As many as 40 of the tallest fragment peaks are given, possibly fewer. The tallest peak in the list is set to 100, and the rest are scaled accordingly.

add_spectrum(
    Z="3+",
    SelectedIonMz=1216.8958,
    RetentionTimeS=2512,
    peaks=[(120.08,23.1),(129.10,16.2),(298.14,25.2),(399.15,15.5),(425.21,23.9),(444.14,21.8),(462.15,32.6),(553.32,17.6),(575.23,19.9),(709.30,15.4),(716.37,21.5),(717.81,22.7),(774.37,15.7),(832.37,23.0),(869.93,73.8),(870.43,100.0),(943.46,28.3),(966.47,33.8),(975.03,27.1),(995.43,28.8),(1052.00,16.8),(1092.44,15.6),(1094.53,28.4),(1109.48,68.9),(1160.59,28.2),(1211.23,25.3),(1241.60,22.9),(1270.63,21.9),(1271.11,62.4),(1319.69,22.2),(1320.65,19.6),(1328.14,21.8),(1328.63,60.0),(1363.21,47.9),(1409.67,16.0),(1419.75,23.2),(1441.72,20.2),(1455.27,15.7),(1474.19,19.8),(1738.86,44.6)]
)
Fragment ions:
- F immonium, 120.08
- internal PAE, 298.14
- y3, 425.21
- b5-H2O, 444.14
- b5, 462.15
- y4, 553.32
- b6, 575.23
- b14-NH3++, 709.30
- y5, 716.37
- b14++, 717.81
- b15++, 774.37
- b8, 832.37
- y14++, 869.93
- y14++ isotope, 870.43
- y15++, 943.46
- y7, 966.47
- b9, 995.43
- b10-NH3, 1092.44
- y8, 1094.53
- b10, 1109.48
- p-NH3+++, 1211.23
- y9, 1241.60
- y10, 1328.63
- y11, 1441.72
- y14, 1738.86
Proposed sequence: (+26)-CGMSGLKEYNPNGGLSEFPAELSFQSYYKYSR [80%]
Precursor neutral mass: 3647.666 Da

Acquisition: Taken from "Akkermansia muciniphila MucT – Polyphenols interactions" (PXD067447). Source organism: Akkermansia muciniphila ATCC BAA-835. Sample conditions: strain: MucT (ATCC BAA-835); material: cells; medium: basal medium; treatment: vehicle control; time: 12 h. Proteolysis: trypsin. Run on Orbitrap Exploris 480, fragmented with HCD.